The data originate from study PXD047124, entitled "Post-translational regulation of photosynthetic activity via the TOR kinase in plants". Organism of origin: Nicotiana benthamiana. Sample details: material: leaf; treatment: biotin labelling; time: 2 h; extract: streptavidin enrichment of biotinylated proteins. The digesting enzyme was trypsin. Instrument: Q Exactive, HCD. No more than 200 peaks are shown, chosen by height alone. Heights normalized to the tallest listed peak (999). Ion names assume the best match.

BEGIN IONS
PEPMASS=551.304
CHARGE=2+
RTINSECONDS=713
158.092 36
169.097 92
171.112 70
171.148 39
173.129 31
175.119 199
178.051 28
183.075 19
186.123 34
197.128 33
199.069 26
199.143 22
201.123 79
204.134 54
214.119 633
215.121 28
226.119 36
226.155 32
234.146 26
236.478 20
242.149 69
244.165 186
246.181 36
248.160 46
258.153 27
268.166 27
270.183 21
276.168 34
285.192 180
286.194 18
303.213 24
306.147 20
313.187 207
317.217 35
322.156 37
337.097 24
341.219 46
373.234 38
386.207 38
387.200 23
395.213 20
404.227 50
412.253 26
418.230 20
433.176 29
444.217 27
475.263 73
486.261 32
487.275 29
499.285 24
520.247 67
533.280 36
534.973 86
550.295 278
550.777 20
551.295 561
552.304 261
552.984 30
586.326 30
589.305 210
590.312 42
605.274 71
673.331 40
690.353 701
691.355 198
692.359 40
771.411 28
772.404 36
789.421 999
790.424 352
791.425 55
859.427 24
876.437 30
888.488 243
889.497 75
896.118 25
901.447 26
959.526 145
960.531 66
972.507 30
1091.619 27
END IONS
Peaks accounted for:
y1 +R	175.119
y2 +T	276.168
y3 +Q	404.227
y4 +A	475.263
y5 +N	589.305
y6 +T	690.353
y7 +V	789.421
y7 2+	395.213
y8 +V	888.488
y9 +A	959.526
b3 +AAA	214.119
b4 +V	313.187
b5 +V	412.253
y1-NH3	158.092
y2-H2O	258.153
y3-NH3	387.200
y6-NH3	673.331
y7-H2O	771.411
a3	186.123
a4	285.192
int(AV)	171.112
int(VV-CO)	171.148
int(VT-CO)	173.129
int(VV)	199.143
int(VT)	201.123
int(AAV)	242.149
int(AVV)	270.183
int(AAVV)	341.219
b3 isotope	215.121
a4 isotope	286.194
y5 isotope	590.312
y6 isotope	691.355
y6 2nd isotope	692.359
y7 isotope	790.424
y7 2nd isotope	791.425
y8 isotope	889.497
y9 isotope	960.531
Ranking: {"AAAVVTNAQTR": "secure, 99%"}
Mods: none
Matched intensity: 66%
Cleavages seen: 9 of 10
Neutral mass: 1100.593 Da